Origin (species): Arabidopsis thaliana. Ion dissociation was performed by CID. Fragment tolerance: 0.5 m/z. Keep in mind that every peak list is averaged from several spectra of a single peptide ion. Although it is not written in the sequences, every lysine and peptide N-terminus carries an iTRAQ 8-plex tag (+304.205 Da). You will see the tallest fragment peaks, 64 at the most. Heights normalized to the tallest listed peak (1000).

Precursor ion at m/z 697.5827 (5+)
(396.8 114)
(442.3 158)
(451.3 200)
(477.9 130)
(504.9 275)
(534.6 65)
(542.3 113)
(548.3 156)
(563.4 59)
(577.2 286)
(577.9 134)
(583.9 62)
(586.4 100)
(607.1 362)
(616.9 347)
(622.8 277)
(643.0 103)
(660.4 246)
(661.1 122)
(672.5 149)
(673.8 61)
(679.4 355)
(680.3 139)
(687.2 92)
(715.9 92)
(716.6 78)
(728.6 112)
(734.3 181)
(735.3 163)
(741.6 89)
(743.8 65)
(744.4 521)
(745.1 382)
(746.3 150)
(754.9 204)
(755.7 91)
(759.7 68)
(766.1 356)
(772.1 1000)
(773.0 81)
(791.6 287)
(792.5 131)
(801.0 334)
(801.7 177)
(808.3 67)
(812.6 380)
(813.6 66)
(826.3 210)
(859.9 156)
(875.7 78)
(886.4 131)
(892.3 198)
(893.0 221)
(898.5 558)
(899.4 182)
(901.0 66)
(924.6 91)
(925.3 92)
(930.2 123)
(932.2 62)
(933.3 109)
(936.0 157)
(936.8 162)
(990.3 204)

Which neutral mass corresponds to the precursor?
Multiplying (m/z − 1.00728) by 5 gives a neutral mass of 3482.877 Da.

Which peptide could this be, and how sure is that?
1. DQMIDTYLNTLATVLGSMEEAKK | 0.99

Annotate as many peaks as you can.
| m/z | ion |
|---|---|
| 772.1 | y16+++ |
| 898.5 | y19+++ |
| 744.4 | y8++ |
| 607.1 | y5++ |
| 679.4 | b3+ |
| 801.0 | y9++ |
| 893.0 | b13++ |
| 451.3 | y1+ |
| 936.8 | y12++ |
| 548.3 | b2+ |
| 680.3 | b3+ iso1 |
| 901.0 | y11++ |

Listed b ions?
b2, b3 and b13.

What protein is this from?
Multiple organellar RNA editing factor 9, chloroplastic (MORF9, Q9LPZ1), residues 105 to 127.

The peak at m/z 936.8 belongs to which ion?
The ion at m/z 936.8 is y12++, corresponding to the last 12 residues (ATVLGSMEEAKK), charge 2+.